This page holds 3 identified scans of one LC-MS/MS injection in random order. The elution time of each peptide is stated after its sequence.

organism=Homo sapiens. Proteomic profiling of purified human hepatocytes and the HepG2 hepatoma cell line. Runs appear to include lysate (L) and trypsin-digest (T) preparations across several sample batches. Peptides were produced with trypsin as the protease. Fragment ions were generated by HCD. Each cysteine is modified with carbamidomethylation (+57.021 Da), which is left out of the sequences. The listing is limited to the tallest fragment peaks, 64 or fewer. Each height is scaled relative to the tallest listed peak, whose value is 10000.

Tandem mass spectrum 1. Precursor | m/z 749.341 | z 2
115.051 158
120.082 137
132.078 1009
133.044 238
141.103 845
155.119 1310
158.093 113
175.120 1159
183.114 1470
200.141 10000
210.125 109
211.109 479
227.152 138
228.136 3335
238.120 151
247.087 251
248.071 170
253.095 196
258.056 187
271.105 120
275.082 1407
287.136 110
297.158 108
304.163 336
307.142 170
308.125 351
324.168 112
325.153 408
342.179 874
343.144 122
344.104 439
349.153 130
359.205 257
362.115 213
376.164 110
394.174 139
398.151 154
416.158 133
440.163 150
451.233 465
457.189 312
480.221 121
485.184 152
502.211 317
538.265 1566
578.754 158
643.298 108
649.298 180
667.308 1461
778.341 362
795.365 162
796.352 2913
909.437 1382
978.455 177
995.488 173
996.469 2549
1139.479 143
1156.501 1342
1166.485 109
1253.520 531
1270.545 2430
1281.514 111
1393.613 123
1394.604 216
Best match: NINCSIEESFQ[Deamidated]R (prob. 0.99)
Matched peaks:
175.120  y1
304.163  y2
451.233  y3
538.265  y4
667.308  y5
796.352  y6
909.437  y7
996.469  y8
1156.501  y9
578.754  y9^2+
1270.545  y10
228.136  b2
342.179  b3
502.211  b4
158.093  y1-17
287.136  y2-17
649.298  y5-18
778.341  y6-18
978.455  y8-18
1139.479  y9-17
1253.520  y10-17
210.125  b2-18
211.109  b2-17
324.168  b3-18
325.153  b3-17
485.184  b4-17
200.141  a2
247.087  internal NC-28
248.071  internal CS
275.082  internal NC
344.104  internal NCS-18
362.115  internal NCS
120.082  imm. F
133.044  imm. C(cam)
Retention time: 90.9 min

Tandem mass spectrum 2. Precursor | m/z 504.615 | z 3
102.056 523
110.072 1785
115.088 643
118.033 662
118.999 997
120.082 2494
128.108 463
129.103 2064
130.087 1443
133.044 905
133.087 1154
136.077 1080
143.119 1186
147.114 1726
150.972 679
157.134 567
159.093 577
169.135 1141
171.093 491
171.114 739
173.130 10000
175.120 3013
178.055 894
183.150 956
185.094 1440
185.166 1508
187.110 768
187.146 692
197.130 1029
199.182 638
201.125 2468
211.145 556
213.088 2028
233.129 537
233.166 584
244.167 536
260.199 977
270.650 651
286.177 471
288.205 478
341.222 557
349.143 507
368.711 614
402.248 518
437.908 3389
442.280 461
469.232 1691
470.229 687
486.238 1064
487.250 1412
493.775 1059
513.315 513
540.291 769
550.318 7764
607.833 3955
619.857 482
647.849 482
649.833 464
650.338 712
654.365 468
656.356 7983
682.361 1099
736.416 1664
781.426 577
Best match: SLPDLGLRQ[Deamidated]ENIR (prob. 0.95) / SLPDLGLRQEN[Deamidated]IR (prob. 0.05)
The doubt is over which residue is modified.
Matched peaks, taking the likeliest candidate:
175.120  y1
288.205  y2
402.248  y3
493.775  y8^2+
550.318  y9^2+
607.833  y10^2+
656.356  y11^2+
437.908  y11^3+
201.125  b2
647.849  y11-17^2+
173.130  a2
143.119  internal LG-28
171.114  internal LG
183.150  internal LP-28
185.094  internal PD-28
211.145  internal LP
213.088  internal PD
102.056  imm. E
Retention time: 99.6 min

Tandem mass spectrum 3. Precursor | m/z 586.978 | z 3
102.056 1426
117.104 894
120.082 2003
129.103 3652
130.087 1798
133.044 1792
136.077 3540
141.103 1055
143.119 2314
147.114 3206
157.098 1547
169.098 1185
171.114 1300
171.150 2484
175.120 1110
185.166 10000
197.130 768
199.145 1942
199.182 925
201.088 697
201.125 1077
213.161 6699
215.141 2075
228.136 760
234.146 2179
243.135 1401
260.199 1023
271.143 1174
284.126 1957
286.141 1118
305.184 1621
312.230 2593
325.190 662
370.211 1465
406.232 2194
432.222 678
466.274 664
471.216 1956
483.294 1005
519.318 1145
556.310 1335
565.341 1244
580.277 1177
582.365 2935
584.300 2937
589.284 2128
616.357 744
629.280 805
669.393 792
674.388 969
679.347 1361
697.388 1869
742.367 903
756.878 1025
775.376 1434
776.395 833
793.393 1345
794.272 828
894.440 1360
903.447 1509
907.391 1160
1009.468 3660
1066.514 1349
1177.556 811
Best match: VIVVGNPAN[Deamidated]TNCLTASK (prob. 0.99)
Matched peaks:
147.114  y1
234.146  y2
305.184  y3
406.232  y4
519.318  y5
679.347  y6
793.393  y7
894.440  y8
1009.468  y9
1177.556  y11
589.284  y11^2+
213.161  b2
312.230  b3
582.365  b6
129.103  y1-18
130.087  y1-17
775.376  y7-18
580.277  y11-18^2+
565.341  b6-17
185.166  a2
141.103  internal PA-28
157.098  internal VG
169.098  internal PA
171.150  internal VV-28
197.130  internal LT-18
199.145  internal VV
215.141  internal LT
271.143  internal VGN
284.126  internal PAN[Deamidated]
370.211  internal VVGN
133.044  imm. C(cam)
Retention time: 95.7 min